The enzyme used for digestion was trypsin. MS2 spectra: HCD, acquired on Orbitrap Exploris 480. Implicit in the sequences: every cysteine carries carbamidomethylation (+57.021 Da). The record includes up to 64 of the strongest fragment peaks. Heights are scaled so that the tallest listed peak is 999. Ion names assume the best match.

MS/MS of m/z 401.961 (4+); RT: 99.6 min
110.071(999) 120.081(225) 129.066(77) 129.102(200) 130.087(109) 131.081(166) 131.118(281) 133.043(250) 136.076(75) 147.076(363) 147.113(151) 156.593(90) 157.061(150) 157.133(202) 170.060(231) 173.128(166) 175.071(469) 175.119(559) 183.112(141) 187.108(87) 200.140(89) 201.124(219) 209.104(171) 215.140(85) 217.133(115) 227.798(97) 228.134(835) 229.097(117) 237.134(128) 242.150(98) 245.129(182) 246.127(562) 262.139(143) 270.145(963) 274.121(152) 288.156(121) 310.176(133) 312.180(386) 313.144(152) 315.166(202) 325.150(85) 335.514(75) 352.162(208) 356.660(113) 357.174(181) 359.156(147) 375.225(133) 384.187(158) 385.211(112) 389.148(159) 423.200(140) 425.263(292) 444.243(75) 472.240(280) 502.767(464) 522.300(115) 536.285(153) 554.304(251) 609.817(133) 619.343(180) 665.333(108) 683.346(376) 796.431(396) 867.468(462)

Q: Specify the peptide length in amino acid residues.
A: It has 13 residues.

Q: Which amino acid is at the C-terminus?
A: R (arginine).

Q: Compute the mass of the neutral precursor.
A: From (m/z − 1.00728) × 4 we get 1603.815 Da.

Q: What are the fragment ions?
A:
y1 +R 175.119
y2 +H 312.180
y2²⁺ 156.593
y3 +L 425.263
y4 +E 554.304
y5 +E 683.346
y6 +L 796.431
y7 +A 867.468
y8²⁺ +H 502.767
y8³⁺ 335.514
y10²⁺ +DV 609.817
b2 +LC 274.121
y5-H2O 665.333
a2 246.127
int(DVH) 352.162
int(CLD) 389.148
int(DVHA) 423.200
immonium H 110.071
immonium C(cam) 133.043

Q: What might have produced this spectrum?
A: LCLDVHALEELHR 99%

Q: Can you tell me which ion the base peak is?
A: The peak at m/z 110.071 comes from immonium H, that is, the immonium ion of histidine.

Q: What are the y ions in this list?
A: y1, y2, y3, y4, y5, y6, y7, y8 and y10.